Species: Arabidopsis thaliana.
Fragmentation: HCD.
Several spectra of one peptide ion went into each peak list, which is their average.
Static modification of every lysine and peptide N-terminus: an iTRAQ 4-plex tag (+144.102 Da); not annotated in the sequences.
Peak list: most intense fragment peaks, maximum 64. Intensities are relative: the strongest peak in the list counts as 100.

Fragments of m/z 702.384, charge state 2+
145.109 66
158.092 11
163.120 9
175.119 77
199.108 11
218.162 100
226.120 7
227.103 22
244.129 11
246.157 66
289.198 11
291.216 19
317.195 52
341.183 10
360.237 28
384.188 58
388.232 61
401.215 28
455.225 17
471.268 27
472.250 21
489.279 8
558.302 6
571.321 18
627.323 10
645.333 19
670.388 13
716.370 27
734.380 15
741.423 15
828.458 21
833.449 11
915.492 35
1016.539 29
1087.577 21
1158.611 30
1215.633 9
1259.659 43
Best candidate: TAATSSAVVAPER, 0.99
PTMs: only the fixed ones
Molecular formula: C56[13C]3H102N17[15N]O21
Theoretical neutral mass: 1402.7538 Da
Cleavages seen: 11 of 12
Annotated peaks:
175.119  y1+ +R
401.215  y3+ +PE
472.250  y4+ +A
571.321  y5+ +V
670.388  y6+ +V
741.423  y7+ +A
828.458  y8+ +S
915.492  y9+ +S
1016.539  y10+ +T
1087.577  y11+ +A
1158.611  y12+ +A
246.157  b1+ +T
317.195  b2+ +A
388.232  b3+ +A
489.279  b4+ +T
734.380  b7+ +SSA
833.449  b8+ +V
158.092  y1-NH3+
384.188  y3-NH3+
455.225  y4-NH3+
471.268  b4-H2O+
558.302  b5-H2O+
645.333  b6-H2O+
716.370  b7-H2O+
218.162  a1+
289.198  a2+
360.237  a3+
199.108  internal-PE-CO
226.120  internal-AAT-H2O
227.103  internal-PE
244.129  internal-AAT
145.109  whole tag